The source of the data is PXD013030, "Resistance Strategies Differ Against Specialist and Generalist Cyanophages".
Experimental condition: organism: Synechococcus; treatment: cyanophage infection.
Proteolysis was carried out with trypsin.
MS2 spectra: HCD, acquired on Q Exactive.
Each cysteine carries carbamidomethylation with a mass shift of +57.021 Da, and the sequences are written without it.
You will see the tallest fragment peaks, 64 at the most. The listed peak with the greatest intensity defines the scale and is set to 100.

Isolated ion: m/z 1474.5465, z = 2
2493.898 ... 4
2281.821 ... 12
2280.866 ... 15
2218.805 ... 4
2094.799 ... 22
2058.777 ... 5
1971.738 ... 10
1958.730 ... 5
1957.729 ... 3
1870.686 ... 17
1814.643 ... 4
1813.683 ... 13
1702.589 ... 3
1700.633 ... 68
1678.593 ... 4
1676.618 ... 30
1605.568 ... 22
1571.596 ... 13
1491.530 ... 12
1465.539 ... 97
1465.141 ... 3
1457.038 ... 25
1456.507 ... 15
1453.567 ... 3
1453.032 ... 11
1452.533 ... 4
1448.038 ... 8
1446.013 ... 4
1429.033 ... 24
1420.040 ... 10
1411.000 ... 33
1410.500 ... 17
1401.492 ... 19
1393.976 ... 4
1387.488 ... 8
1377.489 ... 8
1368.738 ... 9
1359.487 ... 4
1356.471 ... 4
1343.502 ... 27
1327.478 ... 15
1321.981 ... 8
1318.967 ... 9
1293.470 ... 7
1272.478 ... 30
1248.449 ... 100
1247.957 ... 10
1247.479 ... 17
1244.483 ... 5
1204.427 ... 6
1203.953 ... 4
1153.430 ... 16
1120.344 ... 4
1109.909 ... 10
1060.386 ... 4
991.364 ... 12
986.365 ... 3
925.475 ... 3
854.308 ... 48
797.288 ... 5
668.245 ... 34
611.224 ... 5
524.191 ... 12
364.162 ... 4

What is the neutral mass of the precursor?
A neutral mass of 2947.078 Da follows from (m/z − 1.00728) × 2.

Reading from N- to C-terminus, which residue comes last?
Lysine, K.

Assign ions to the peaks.
364.162 is y3 +GCK | 524.191 is y4 +C | 611.224 is y5 +S | 668.245 is y6 +G | 797.288 is y7 +E | 854.308 is y8 +G | 991.364 is y9 +H | 1248.449 is y11 +PC | 1377.489 is y12 +E | 1491.530 is y13 +N | 1605.568 is y14 +N | 1676.618 is y15 +A | 1813.683 is y16 +H | 1870.686 is y17 +G | 1971.738 is y18 +T | 986.365 is y18^2 | 2058.777 is y19 +S | 2218.805 is y20 +C | 1109.909 is y20^2 | 1153.430 is y21^2 +S | 1203.953 is y22^2 +T | 2493.898 is y23 +S | 1247.479 is y23^2 | 1327.478 is y24^2 +C | 1272.478 is b11 | 1343.502 is b12 +A | 1571.596 is b14 +NN | 1700.633 is b15 +E | 1957.729 is b17 +PC | 2094.799 is b18 +H | 2280.866 is b20 +GE | 1401.492 is b25^2 | 1359.487 is y12-H2O | 1318.967 is y24-NH3^2 | 1060.386 is b9-H2O | 1204.427 is b22-NH3^2 | 1244.483 is a11 | 1465.539 is p-H2O^2 | 1958.730 is b17 iso1

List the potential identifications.
FFCSTSCSTGHANNEPCHGEGSCGCK
How sure: 99%
Not ruled out: n/a